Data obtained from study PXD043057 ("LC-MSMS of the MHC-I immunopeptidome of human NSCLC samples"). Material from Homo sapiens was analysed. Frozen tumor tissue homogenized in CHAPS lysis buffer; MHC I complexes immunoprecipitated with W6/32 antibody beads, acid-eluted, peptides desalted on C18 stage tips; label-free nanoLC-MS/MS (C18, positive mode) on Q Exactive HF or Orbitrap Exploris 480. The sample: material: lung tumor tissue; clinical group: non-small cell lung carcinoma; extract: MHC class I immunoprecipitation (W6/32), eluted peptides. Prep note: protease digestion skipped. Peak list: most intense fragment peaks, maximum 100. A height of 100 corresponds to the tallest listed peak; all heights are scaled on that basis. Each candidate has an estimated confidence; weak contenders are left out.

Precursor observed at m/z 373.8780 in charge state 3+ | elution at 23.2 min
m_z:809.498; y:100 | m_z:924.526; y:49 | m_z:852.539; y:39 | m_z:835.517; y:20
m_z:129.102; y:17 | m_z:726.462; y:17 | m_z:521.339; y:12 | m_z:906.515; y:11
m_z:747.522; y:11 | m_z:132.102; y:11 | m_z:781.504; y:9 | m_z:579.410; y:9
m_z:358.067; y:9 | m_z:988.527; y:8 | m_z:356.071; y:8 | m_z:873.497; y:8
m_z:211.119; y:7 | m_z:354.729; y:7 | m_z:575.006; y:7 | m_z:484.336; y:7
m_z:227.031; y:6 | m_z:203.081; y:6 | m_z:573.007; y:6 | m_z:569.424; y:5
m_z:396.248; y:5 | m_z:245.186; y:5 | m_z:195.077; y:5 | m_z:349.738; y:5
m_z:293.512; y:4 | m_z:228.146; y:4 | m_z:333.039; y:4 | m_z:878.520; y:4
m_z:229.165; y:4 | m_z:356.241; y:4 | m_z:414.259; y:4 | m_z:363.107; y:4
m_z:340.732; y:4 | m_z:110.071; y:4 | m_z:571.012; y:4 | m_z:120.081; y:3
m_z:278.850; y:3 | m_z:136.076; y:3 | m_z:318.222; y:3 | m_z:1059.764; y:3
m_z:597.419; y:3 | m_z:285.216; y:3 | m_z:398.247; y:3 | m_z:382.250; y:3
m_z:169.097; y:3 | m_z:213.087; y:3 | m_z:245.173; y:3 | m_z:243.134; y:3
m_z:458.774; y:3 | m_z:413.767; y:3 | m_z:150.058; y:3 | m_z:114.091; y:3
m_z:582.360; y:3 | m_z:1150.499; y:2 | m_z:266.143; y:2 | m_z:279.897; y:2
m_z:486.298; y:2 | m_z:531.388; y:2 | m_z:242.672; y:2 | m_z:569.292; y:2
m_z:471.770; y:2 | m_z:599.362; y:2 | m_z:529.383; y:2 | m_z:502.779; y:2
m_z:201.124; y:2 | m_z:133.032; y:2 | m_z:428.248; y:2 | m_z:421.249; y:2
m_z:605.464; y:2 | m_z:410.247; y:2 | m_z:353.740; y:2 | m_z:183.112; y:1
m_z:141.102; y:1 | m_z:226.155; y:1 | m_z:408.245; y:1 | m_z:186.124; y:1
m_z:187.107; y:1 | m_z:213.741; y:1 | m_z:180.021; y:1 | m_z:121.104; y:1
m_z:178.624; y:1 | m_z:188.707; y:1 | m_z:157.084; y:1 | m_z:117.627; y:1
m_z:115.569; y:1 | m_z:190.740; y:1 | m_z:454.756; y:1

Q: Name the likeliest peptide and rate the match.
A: ARKKLEM(+15.99)DL
Assignment confidence: 0.99

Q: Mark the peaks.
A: 809.498 -> b7-CH4SO; 924.526 -> b8-CH4SO; 726.462 -> b6; 132.102 -> y1; 579.410 -> b5-H2O; 988.527 -> b8; 873.497 -> b7; 211.119 -> b2-NH3; 354.729 -> b6-H2O^2; 484.336 -> b4; 569.424 -> a5; 228.146 -> b2; 356.241 -> b3; 597.419 -> b5; 114.091 -> y1-H2O; 242.672 -> b4^2; 428.248 -> b7-H2O^2; 178.624 -> b3^2